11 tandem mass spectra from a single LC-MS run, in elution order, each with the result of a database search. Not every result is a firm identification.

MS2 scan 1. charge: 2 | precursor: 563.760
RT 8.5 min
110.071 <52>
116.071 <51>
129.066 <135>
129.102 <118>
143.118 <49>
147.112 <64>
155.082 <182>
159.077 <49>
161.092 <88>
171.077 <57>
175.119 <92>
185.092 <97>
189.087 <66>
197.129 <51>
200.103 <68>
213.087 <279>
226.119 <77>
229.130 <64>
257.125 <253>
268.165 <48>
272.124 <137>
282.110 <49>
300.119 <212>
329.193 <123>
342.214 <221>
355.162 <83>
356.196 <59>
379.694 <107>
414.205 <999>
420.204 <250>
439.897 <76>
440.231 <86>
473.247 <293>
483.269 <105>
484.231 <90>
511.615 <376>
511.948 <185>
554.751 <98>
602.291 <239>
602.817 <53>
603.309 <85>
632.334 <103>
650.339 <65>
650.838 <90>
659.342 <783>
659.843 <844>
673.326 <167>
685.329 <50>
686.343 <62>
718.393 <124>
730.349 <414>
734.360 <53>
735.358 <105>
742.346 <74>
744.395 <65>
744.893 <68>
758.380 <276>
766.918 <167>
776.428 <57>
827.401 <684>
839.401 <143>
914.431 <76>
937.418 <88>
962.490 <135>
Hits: {"(+26)-EGSPGAEGSPGR": "probable"}
Calculated monoisotopic mass: 1125.5051 Da
Fragment assignments: y(1) 175.12, a(2) 185.09, b(2) 213.09, internal PGA 226.12, a(3) 272.12, b(3)-H2O 282.11, b(3) 300.12, y(3) 329.19, internal PGAE 355.16, y(9)++ 414.21, y(5) 473.25, parent-H2O++ 554.75, y(6) 602.29, y(7) 673.33, y(8) 730.35, y(9) 827.40, y(10) 914.43

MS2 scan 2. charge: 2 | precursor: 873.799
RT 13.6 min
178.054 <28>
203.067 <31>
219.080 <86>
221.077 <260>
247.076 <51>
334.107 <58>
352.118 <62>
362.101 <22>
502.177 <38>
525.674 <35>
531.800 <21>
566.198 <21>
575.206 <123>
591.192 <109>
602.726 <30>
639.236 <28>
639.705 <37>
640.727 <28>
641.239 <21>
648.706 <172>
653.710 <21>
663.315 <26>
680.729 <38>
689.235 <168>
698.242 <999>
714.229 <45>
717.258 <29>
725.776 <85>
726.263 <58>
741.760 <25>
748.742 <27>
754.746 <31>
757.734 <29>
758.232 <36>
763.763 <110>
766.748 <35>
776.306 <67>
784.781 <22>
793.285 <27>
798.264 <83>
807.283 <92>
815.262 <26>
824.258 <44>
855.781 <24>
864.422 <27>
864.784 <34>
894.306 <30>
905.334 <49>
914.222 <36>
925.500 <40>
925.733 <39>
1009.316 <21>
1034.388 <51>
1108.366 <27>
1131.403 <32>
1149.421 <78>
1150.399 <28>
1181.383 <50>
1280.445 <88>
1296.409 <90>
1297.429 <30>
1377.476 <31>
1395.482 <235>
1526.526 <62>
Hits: {"VN(deam)GDDHHEEDMDMSD": "confident"}
Formula: C66H95N19O33S2
Calculated monoisotopic mass: 1745.5781 Da
Fragment assignments: y(2)-H2O 203.07, internal MS 219.08, y(2) 221.08, internal DM 247.08, y(3)-H2O 334.11, y(3) 352.12, internal DMD 362.10, b(5) 502.18, b(10)-H2O++ 566.20, b(10)++ 575.21, b(6) 639.24, b(11)++ 640.73, y(11)++ 680.73, b(12)-H2O++ 689.24, b(12)++ 698.24, b(13)-H2O++ 754.75, y(13)-H2O++ 757.73, y(13)-H2O++ iso1 758.23, b(13)++ 763.76, y(13)++ 766.75, b(7) 776.31, b(14)-H2O++ 798.26, b(14)++ 807.28, y(14)-H2O++ 815.26, y(14)++ 824.26, parent-H2O++ 864.78, b(8) 905.33, b(9) 1034.39, y(9) 1108.37, b(10)-H2O 1131.40, b(10) 1149.42, b(11) 1280.45, b(12)-H2O 1377.48, b(12) 1395.48, b(13) 1526.53

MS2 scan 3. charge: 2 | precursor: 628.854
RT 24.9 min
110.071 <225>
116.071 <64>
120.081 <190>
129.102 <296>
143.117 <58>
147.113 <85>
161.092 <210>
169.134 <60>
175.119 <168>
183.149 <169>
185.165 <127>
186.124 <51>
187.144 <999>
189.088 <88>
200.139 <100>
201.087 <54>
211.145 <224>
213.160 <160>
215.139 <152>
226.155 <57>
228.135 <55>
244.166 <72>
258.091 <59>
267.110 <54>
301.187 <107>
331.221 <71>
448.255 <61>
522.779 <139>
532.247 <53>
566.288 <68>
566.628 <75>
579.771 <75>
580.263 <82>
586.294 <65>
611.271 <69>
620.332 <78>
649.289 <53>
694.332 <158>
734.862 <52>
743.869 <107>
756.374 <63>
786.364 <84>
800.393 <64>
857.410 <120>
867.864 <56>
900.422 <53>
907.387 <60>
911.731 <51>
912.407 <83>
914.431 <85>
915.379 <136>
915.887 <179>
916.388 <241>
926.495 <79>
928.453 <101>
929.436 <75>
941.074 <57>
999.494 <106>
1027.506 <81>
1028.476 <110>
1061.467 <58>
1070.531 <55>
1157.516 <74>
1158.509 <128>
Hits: {"VLLQVEDERR": "possible"}
Fragment assignments: y(1) 175.12, a(2) 185.17, b(2) 213.16, y(2) 331.22, y(8)++ 522.78, parent-NH3++ 620.33, y(6)-NH3 786.36, y(7)-NH3 914.43, b(8) 926.50, y(8)-NH3 1027.51

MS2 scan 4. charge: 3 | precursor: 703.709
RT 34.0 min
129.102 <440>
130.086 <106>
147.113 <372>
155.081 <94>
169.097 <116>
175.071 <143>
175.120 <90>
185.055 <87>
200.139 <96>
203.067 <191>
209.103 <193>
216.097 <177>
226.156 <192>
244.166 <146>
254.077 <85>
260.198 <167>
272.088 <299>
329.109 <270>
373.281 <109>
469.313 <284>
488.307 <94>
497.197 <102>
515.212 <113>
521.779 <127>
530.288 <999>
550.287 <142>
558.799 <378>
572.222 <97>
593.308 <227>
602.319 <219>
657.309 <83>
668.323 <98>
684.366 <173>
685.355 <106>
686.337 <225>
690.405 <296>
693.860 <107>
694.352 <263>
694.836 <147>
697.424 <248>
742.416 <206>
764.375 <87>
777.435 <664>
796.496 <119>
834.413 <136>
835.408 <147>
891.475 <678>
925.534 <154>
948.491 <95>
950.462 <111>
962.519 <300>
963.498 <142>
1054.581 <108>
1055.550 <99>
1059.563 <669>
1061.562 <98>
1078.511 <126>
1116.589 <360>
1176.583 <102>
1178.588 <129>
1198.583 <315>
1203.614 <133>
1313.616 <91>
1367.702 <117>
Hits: {"LKN(deam)GLSQPSEEEVDIPKPK": "probable"}
Formula: C92H153N23O33
Calculated monoisotopic mass: 2108.1001 Da
Fragment assignments: y(1)-H2O 129.10, y(1)-NH3 130.09, y(1) 147.11, y(2)-H2O 226.16, y(2) 244.17, y(4) 469.31, b(12)++ 657.31, y(12)++ 684.37, y(6) 697.42, b(7) 742.42, b(14)++ 764.38, y(7) 796.50, y(8) 925.53, y(9) 1054.58, b(10) 1055.55, b(12) 1313.62, y(12) 1367.70

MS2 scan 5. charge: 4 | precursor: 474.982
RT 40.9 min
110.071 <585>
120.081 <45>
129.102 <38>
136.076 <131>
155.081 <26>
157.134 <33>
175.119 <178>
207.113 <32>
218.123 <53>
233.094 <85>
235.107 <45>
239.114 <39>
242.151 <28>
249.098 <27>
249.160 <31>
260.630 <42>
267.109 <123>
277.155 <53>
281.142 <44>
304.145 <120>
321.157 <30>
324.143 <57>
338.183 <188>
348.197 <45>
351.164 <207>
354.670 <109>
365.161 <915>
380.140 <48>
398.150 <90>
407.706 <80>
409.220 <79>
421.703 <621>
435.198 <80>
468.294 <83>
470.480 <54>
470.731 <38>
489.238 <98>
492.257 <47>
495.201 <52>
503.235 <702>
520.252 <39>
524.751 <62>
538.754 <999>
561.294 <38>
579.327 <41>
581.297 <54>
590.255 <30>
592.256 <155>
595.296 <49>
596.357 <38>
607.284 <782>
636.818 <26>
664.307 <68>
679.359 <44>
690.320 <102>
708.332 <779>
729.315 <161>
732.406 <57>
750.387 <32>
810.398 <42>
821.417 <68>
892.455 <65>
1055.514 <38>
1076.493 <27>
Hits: {"HEMPPHIYAITDT(-h2o)AYR": "probable"}
Formula: C86H125N23O24S
Calculated monoisotopic mass: 1895.8989 Da
Fragment assignments: immonium H 110.07, immonium Y 136.08, internal T(-h2o)A 155.08, y(1) 175.12, internal YA-CO 207.11, internal YA 235.11, a(2) 239.11, b(2)-H2O 249.10, internal IY-CO 249.16, b(2) 267.11, internal IY 277.16, y(5)++ 304.15, y(2)-NH3 321.16, y(2) 338.18, y(6)++ 354.67, b(6)++ 365.16, b(3)-H2O 380.14, b(3) 398.15, y(3) 409.22, b(7)++ 421.70, parent-H2O++++ 470.48, parent-NH3++++ 470.73, y(4) 492.26, b(4) 495.20, b(8)++ 503.24, b(9)++ 538.75, y(5)-NH3 590.26, b(5) 592.26, b(10)++ 595.30, y(5) 607.28, b(11)-H2O++ 636.82, internal PPHIYA 679.36, y(6)-H2O 690.32, y(6) 708.33, b(6) 729.32, y(13)++ 750.39, y(7) 821.42, y(8) 892.46, y(9) 1055.51, b(9) 1076.49

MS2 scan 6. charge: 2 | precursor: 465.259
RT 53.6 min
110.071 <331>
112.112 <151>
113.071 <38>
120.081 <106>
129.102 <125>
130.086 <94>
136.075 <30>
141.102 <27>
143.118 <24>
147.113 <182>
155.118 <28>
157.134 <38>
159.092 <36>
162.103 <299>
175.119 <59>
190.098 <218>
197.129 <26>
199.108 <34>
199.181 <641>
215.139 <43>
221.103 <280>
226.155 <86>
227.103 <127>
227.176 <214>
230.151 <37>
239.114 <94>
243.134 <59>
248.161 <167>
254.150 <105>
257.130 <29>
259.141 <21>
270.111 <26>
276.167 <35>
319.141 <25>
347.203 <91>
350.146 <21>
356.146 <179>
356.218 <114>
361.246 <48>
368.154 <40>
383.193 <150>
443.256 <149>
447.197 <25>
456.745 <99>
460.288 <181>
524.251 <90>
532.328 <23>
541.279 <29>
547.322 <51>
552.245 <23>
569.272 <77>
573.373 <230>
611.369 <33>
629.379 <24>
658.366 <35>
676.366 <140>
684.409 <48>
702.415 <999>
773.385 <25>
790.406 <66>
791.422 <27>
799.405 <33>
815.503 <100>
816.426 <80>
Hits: {"(+26)-INEWLTK": "probable"}
Calculated monoisotopic mass: 928.5018 Da
Fragment assignments: a(1) 112.11, y(1)-H2O 129.10, y(1)-NH3 130.09, y(1) 147.11, immonium W 159.09, a(2) 226.16, y(2)-H2O 230.15, y(2) 248.16, b(2) 254.15, y(3) 361.25, b(3) 383.19, parent-NH3++ 456.75, a(4) 541.28, y(4) 547.32, b(4)-NH3 552.25, b(4) 569.27, y(5) 676.37, y(6)-NH3 773.39, y(6) 790.41

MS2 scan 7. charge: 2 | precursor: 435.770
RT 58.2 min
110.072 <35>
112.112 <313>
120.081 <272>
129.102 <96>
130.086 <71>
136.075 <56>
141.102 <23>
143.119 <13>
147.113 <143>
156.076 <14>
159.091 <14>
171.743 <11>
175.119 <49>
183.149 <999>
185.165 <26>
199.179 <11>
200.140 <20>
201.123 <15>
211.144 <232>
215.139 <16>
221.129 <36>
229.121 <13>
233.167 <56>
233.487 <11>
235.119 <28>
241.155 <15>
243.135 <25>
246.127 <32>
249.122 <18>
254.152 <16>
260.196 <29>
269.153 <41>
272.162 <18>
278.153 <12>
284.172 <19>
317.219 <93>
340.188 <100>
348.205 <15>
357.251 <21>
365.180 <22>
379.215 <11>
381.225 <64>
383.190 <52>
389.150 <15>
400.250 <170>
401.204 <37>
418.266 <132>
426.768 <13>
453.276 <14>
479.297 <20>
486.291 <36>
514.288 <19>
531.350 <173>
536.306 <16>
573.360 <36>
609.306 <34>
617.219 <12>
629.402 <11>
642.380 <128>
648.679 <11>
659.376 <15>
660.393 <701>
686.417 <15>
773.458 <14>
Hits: {"(+26)-ALELTGLK": "likely"}
Fragment assignments: y(1)-H2O 129.10, y(1)-NH3 130.09, y(1) 147.11, a(2) 183.15, y(4)-NH3++ 201.12, b(2) 211.14, internal LT 215.14, internal LE 243.14, internal LTG-H2O 254.15, y(2) 260.20, internal LTG 272.16, y(3) 317.22, b(3) 340.19, internal ELTG 401.20, y(4) 418.27, parent-H2O++ 426.77, b(4) 453.28, y(5) 531.35, b(5)-H2O 536.31, y(6)-H2O 642.38, y(6) 660.39

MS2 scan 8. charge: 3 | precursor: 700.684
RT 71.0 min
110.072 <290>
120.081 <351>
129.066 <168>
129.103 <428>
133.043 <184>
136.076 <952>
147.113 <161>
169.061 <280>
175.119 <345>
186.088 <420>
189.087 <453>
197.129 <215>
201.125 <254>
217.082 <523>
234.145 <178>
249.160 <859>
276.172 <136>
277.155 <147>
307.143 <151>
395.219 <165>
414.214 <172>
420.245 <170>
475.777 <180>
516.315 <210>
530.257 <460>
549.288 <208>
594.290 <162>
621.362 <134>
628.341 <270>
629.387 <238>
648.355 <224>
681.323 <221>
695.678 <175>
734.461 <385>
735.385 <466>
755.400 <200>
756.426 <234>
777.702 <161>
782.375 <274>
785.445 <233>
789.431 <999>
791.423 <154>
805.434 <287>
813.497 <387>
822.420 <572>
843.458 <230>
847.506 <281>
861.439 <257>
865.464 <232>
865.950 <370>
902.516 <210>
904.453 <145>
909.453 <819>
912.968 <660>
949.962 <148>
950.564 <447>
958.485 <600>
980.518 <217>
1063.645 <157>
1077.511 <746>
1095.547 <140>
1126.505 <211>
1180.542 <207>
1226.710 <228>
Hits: {"SEFKLEIDDLSSSVESVSK as its M+1 isotope": "confident"}
Formula: C90H147N21O36
Calculated monoisotopic mass: 2098.0318 Da
Fragment assignments: immonium F 120.08, y(1)-H2O 129.10, y(1) 147.11, a(2) 189.09, b(2) 217.08, y(2) 234.15, y(4) 420.25, b(9)-H2O++ 530.26, y(5) 549.29, y(6) 648.36, y(7) 735.39, y(8) 822.42, y(9) 909.45, b(9) 1077.51

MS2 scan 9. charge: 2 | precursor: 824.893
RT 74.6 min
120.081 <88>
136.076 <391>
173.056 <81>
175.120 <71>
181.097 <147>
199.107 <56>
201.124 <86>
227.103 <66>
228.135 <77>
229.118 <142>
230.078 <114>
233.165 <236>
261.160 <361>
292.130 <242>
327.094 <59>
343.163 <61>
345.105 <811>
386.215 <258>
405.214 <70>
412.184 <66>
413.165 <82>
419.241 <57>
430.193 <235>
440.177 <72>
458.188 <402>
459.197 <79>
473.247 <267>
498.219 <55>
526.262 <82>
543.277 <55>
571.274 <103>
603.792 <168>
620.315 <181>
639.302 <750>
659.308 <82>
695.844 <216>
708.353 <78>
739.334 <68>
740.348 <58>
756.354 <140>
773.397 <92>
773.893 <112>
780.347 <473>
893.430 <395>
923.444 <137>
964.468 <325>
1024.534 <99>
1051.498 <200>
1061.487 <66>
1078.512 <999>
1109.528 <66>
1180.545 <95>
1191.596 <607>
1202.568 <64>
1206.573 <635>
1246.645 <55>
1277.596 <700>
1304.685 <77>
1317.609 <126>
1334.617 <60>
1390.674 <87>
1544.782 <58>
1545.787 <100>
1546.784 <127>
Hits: {"DGGDIINALC(cam)FSPNR": "confident"}
Formula: C69H109N21O24S
Calculated monoisotopic mass: 1647.7675 Da
Fragment assignments: immonium F 120.08, b(2) 173.06, y(1) 175.12, internal DI-CO 201.12, internal IN 228.14, internal DI 229.12, b(3) 230.08, b(4)-H2O 327.09, internal GGDI 343.16, b(4) 345.11, y(3) 386.22, a(5) 430.19, b(5)-H2O 440.18, b(5) 458.19, y(4) 473.25, a(6) 543.28, b(6) 571.27, y(5) 620.32, b(8)-NH3 739.33, b(8) 756.35, y(6) 780.35, y(7) 893.43, y(8) 964.47, y(9)-NH3 1061.49, y(9) 1078.51, y(10) 1191.60, y(11) 1304.69

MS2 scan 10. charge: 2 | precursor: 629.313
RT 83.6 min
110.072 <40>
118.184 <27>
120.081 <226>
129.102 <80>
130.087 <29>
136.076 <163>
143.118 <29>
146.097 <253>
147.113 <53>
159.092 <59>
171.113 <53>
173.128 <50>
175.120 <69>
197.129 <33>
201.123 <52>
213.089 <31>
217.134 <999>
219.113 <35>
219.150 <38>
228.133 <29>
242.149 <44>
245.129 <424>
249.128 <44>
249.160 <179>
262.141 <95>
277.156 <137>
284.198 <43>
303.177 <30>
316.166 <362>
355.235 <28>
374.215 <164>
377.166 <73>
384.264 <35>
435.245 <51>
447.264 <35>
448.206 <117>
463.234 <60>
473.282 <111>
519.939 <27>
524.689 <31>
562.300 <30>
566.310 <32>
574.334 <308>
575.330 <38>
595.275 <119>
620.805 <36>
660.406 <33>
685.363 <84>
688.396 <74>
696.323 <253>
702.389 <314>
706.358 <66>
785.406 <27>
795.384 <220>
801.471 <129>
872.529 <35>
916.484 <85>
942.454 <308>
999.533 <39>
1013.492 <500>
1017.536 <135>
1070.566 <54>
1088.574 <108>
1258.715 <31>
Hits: {"(+26)-AFAFVTFADDK": "probable"}
Calculated monoisotopic mass: 1256.6077 Da
Fragment assignments: immonium F 120.08, y(1)-H2O 129.10, y(1)-NH3 130.09, y(1) 147.11, internal VT-CO 173.13, internal VT 201.12, a(2) 217.13, internal FA 219.11, b(2) 245.13, y(2) 262.14, b(3) 316.17, y(3) 377.17, y(4) 448.21, b(4) 463.23, b(5) 562.30, y(5) 595.28, parent-NH3++ 620.81, y(6) 696.32, y(7) 795.38, y(8) 942.45, y(9) 1013.49

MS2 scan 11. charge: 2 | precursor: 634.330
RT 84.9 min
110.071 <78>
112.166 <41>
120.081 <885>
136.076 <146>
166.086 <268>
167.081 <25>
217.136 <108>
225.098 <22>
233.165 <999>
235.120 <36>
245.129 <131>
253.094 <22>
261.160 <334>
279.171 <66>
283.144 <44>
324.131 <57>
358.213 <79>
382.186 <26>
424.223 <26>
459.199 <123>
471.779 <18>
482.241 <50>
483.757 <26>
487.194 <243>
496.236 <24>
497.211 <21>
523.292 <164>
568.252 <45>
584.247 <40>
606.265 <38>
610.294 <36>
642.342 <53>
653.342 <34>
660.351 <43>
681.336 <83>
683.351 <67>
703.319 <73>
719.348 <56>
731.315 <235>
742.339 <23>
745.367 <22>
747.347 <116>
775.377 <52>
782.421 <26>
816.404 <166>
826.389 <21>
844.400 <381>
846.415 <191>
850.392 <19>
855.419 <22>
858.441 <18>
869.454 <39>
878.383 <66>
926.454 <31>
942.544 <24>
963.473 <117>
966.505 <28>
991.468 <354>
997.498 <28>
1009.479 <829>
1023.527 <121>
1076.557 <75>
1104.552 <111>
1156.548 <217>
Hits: {"MLGPSVFDVFR": "likely"}
Fragment assignments: immonium F 120.08, a(2) 217.14, b(2) 245.13, y(8)++ 483.76, y(5) 683.35, y(6) 782.42, y(7) 869.45, y(8) 966.51, y(9) 1023.53

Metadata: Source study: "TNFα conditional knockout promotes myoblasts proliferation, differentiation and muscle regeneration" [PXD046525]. Sampled organism(s): Mus musculus. Sample conditions: material: primary myoblasts; genotype: floxed control (Tnf flox); time: 2 days differentiation; extract: nuclear protein fraction. The protease used was trypsin. Spectra were acquired by HCD fragmentation; the instrument was Orbitrap Exploris 480.